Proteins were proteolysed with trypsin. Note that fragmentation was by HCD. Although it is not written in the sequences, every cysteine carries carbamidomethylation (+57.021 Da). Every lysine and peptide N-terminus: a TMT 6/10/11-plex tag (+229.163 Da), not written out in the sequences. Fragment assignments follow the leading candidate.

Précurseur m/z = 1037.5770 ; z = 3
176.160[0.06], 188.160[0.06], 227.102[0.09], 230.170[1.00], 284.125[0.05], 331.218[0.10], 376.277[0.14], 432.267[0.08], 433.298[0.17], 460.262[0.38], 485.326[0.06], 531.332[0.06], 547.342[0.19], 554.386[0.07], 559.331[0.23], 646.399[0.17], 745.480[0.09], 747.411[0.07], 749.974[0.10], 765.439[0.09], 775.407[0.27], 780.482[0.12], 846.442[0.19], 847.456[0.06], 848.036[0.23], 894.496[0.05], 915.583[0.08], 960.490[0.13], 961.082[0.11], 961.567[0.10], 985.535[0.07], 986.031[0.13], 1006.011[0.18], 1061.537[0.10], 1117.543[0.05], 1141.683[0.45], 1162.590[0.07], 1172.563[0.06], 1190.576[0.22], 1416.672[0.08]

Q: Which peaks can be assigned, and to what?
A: 230.170 [intact tag] | 1141.683 [y9] | 460.262 [b2] | 775.407 [b5] | 559.331 [b3] | 848.036 [y12^2+] | 1190.576 [b9] | 846.442 [b6] | 547.342 [y3] | 433.298 [y2] | 376.277 [y1] | 986.031 [b14^2+ isotope] | 960.490 [b7] | 780.482 [internal-PEPVK] | 961.082 [y14^2+] | 749.974 [y10^2+] | 1061.537 [b8] | 331.218 [b1] | 227.102 [internal-EP] | 745.480 [y5] | 915.583 [y7] | 1416.672 [b11] | 432.267 [a2] | 985.535 [b14^2+] | 1162.590 [a9] | 554.386 [internal-PVK] | 747.411 [a5] | 1172.563 [b9-H2O] | 531.332 [a3] | 284.125 [internal-PEG]

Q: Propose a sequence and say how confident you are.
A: TEVSEANTEPEPVKPEGLVVNGK (confident, 99%)

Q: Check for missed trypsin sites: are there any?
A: Count: 0.

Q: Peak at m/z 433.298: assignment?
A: Ion y2 is the peak at m/z 433.298: the last 2 residues (GK), charge 1+.